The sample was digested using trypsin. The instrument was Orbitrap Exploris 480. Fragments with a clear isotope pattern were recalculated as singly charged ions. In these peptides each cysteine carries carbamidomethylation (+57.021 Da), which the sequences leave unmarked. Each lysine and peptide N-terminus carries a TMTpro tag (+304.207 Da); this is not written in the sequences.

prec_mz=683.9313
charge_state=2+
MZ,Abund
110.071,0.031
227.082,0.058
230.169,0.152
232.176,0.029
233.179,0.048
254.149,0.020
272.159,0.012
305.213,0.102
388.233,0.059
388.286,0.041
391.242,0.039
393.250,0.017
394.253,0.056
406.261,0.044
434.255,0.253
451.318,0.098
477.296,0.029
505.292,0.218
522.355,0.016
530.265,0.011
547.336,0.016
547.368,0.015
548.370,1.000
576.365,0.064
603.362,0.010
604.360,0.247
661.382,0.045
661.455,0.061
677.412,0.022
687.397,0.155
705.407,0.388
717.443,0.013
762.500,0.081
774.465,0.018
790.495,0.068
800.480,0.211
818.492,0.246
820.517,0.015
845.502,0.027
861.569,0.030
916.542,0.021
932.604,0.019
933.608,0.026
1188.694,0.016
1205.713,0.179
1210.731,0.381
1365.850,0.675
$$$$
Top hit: EAVTIPK as its M+1 isotope
Conf.: 0.90
Modifications: only the fixed ones | Elemental formula: C50[13C]14H110N10[15N]4O17 | Monoisotopic mass: 1364.8524 Da | Bond coverage: 6 of 6 | Neutral mass: 1365.848 Da (M+1 peak)
Peak annotations: y1 (451.318), y2 (548.370), y3 (661.455), y4 (762.500), y5 (861.569), y6 (932.604), b1 (434.255), b2 (505.292), b3 (604.360), b4 (705.407), b5 (818.492), b4-H2O (687.397), b5-H2O (800.480), a1 (406.261), a2 (477.296), a3 (576.365), a4 (677.412), a5 (790.495), precursor (1365.850), int. AVT-H2O (254.149), int. AVT (272.159), intact tag (305.213)
Probably mixed in: ELGLQAK, charge 2, m/z 683.93; its peaks: y2 (522.355), b2 (547.336), b4 (717.443), y5 (820.517), b5 (845.502), b6 (916.542), y6 (933.608)